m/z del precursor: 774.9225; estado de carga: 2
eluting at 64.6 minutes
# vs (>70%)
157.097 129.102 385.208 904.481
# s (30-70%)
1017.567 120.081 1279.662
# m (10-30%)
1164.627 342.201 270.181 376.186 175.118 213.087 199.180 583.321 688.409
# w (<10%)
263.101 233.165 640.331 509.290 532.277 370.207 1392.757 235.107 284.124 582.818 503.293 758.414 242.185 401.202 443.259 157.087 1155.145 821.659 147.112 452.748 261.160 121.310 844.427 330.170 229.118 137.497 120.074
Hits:
  (+43.01)-LIDFLESGKTNLR (very strong, 99%)
PTMs: carbamylation on the N-terminus | Formula: C68H113N19O22 | Calculated monoisotopic mass: 1547.8308 Da | Bonds covered: 8 of 12 | Taxon: Homo sapiens | Observed mass: 1547.830 Da | Residues whose order the peaks leave open: E6-S7, G8-K9, T10-L12
Annotation: 120.081 -> immonium F, 129.102 -> a1+, 157.097 -> b1+, 175.118 -> y1+, 229.118 -> internal ID, 233.165 -> internal FL-CO, 235.107 -> internal DF-CO, 242.185 -> a2+, 261.160 -> internal FL, 263.101 -> internal DF, 270.181 -> b2+, 376.186 -> internal IDF, 385.208 -> b3+, 452.748 -> y8++, 503.293 -> y4+, 509.290 -> y9++, 532.277 -> b4+, 582.818 -> y10++, 640.331 -> y11++, 688.409 -> y6+, 758.414 -> y7-NH3+, 904.481 -> y8+, 1017.567 -> y9+, 1164.627 -> y10+, 1279.662 -> y11+, 1392.757 -> y12+

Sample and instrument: Sample organism: Homo sapiens. Experimental condition: material: lung tissue; clinical group: lung squamous cell carcinoma tumor; method: label-free LC-MS/MS, Q Exactive, basic reversed-phase fractionation; fraction: bRPLC fraction 12. enzyme=trypsin. Fragment ions were generated by HCD.